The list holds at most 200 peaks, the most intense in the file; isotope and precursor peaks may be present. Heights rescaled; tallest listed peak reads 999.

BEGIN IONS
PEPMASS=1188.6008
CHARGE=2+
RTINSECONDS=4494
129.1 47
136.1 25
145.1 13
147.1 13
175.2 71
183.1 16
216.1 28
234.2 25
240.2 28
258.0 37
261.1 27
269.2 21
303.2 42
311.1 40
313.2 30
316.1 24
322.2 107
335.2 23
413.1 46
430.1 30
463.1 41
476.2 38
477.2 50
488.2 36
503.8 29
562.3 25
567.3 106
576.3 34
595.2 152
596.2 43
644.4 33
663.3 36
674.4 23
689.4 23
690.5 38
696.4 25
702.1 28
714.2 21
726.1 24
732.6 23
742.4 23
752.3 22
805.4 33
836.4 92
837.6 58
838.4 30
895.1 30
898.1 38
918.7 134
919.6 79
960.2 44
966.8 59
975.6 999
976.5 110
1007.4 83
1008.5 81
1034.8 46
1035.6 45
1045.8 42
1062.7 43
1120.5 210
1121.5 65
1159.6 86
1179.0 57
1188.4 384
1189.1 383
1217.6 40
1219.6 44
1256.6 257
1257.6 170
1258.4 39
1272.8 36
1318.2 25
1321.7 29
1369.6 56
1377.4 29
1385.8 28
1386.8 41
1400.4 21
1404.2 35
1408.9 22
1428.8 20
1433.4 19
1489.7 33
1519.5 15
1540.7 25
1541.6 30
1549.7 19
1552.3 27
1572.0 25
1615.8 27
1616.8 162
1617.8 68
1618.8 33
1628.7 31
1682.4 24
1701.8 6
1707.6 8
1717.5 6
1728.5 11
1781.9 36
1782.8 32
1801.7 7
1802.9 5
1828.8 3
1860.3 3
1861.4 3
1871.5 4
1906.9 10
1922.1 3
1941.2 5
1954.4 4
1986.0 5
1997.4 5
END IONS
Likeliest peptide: FYFHPISDLPPPEPYVQTTK
Confidence in the match: confident, 99%
Could also be: none in contention
Calculated mass: 2375.1838 Da
Precursor mass error: +1.4 ppm
Explained intensity: 28%
Cleavages seen: 10 of 19
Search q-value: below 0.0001
Protein match: WAS/WASL-interacting protein family member 1 (WIPF1, O43516)
Position in protein: 454-473
Species: Homo sapiens
Precursor neutral mass: 2375.187 Da
Residues whose order the peaks leave open: F1-Y2, F3-H4, P5-I6, S7-D8, P11-E13, P14-Y15, Q17-T19
Assignments: 129.1 y1-H2O; 136.1 Y immonium; 147.1 y1; 311.1 b2; 477.2 y4; 567.3 a4; 576.3 y5; 595.2 b4; 596.2 b4+i; 674.4 b5-H2O; 805.4 b6; 836.4 y7; 837.6 y7+i; 1007.4 b8; 1120.5 b9; 1121.5 b9+i; 1159.6 y10; 1217.6 b10; 1256.6 y11; 1257.6 y11+i; 1369.6 y12; 1540.7 b13; 1541.6 b13+i; 1781.9 y16

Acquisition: Species sampled: Homo sapiens. The proteins had been digested by trypsin. Instrument used: Orbitrap Fusion. Fragmentation used: HCD. Fragment m/z values are accurate only to about 0.5.